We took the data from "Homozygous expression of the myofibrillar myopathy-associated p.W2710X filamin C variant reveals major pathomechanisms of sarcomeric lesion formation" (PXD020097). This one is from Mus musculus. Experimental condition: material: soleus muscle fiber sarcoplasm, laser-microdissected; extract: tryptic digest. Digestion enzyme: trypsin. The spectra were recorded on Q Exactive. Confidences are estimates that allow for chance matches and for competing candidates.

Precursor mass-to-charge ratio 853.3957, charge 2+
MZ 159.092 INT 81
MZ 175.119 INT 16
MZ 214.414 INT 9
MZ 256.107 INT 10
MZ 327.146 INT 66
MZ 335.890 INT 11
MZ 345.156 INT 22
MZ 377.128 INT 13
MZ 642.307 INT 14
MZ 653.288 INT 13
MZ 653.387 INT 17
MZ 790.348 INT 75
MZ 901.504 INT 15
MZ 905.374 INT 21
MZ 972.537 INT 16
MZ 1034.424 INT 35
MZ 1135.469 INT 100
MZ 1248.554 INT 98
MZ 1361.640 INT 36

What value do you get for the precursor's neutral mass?
1704.777 Da [(m/z − 1.00728) × 2].

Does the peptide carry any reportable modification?
Nope.

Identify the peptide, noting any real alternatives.
ASWILTEDHSFEDR, probability 99%

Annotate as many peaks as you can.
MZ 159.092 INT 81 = immonium W
MZ 175.119 INT 16 = y1
MZ 214.414 INT 9 = none
MZ 256.107 INT 10 = none
MZ 327.146 INT 66 = b3-H2O
MZ 335.890 INT 11 = none
MZ 345.156 INT 22 = b3
MZ 377.128 INT 13 = none
MZ 642.307 INT 14 = none
MZ 653.288 INT 13 = y5
MZ 653.387 INT 17 = none
MZ 790.348 INT 75 = y6
MZ 901.504 INT 15 = none
MZ 905.374 INT 21 = y7
MZ 972.537 INT 16 = none
MZ 1034.424 INT 35 = y8
MZ 1135.469 INT 100 = y9
MZ 1248.554 INT 98 = y10
MZ 1361.640 INT 36 = y11

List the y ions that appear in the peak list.
y1, y5, y6, y7, y8, y9, y10 and y11.

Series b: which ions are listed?
b3.

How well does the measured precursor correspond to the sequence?
Calculated m/z: 853.3945; error: +1.5 ppm.

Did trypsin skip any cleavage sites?
No missed cleavages.